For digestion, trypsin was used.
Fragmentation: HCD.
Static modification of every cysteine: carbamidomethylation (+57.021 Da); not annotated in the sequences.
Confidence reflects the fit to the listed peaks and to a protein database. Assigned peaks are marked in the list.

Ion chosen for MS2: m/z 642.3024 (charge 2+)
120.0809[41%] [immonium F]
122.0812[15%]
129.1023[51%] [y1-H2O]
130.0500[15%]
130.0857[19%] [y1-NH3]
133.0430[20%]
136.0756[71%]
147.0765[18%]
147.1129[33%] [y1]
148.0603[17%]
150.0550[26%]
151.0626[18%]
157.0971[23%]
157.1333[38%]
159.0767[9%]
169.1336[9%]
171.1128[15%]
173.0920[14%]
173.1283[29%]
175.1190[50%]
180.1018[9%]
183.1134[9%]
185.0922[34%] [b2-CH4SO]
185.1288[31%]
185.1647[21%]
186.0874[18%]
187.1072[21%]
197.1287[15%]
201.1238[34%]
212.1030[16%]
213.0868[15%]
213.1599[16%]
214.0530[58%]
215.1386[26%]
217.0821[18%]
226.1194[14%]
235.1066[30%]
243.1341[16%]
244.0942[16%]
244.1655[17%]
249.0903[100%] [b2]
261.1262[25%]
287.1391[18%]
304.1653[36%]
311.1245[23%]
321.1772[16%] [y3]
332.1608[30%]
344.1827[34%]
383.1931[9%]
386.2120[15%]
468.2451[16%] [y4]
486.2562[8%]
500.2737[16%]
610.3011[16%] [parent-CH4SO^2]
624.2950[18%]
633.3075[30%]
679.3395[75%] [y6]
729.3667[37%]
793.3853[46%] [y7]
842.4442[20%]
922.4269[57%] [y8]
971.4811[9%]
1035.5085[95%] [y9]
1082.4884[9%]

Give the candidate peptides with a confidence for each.
TM(ox)IENPNFSSK, 99%